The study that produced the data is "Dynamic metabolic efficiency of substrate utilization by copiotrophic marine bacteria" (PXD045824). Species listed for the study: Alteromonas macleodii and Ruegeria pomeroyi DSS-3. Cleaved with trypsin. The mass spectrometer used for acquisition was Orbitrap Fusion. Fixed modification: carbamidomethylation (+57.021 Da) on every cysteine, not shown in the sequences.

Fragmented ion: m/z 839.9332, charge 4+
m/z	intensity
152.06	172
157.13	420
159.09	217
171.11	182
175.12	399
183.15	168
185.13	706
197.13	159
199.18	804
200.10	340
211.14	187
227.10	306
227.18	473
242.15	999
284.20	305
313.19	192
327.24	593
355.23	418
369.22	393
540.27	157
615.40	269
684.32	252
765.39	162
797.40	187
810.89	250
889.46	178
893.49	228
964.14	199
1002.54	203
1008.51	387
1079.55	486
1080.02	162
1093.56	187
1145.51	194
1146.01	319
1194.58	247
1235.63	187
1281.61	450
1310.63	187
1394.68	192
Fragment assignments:
175.12,y1
615.40,y5
893.49,y7
1008.51,y8
1079.55,y9
540.27,y9++
1194.58,y10
1281.61,y11
1394.68,y12
810.89,y14++
185.13,b2
242.15,b3
355.23,b4
157.13,a2
327.24,a4
171.11,int GL
199.18,int LL-CO
200.10,int AQ
227.10,int PE
227.18,int LL
284.20,int GLL
313.19,int LAQ
Best candidate: LAGLLAQANLAYHTLDAPEISDADYDALKQR
Est. probability: 0.90
Elemental formula: C148H234N40O49
Mass error: -0.3 ppm
Cleavages seen: 12 of 30
Protein's organism: Ruegeria pomeroyi